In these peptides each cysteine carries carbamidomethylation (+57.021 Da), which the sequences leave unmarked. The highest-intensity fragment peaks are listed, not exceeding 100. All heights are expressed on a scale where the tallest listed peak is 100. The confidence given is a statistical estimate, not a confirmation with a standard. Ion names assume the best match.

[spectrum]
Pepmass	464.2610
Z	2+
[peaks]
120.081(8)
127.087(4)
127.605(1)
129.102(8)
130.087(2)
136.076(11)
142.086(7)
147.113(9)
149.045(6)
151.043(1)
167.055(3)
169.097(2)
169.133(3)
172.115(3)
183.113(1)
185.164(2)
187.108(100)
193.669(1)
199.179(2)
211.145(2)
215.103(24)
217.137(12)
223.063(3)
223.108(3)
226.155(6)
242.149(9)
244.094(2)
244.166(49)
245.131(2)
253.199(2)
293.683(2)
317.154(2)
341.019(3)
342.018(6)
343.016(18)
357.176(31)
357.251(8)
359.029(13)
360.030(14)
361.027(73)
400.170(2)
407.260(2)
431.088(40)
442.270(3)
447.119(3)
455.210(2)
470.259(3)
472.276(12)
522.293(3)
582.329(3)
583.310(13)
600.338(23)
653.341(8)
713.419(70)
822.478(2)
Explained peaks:
y1-H2O	129.10
y1-NH3	130.09
y1	147.11
a2	187.11
internal LP	211.15
b2	215.10
y2-H2O	226.16
internal LQ	242.15
internal QD	244.09
y2	244.17
internal LQD	357.18
y3	357.25
internal LQDL	470.26
y4	472.28
y5-H2O	582.33
y5-NH3	583.31
y5	600.34
y6	713.42
Candidates:
1. DVLQDLPK (0.99)
Monoisotopic mass: 926.5073 Da; Error: +0.2 ppm; Cleavages seen: 6 of 7; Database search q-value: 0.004; Precursor neutral mass: 926.507 Da; Order not shown by the fragments: D1-V2

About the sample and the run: Species listed for the study: Spodoptera frugiperda and Trichoplusia ni. The sample: strain: High Five; material: cells; extract: tryptic peptides, high pH reversed-phase prefractionated; method: MaxQuant Andromeda peak list, HCD FTMS. Digestion was done with trypsin. Peaks come from MaxQuant's processed lists, in which most multiply charged fragments are given as 1+.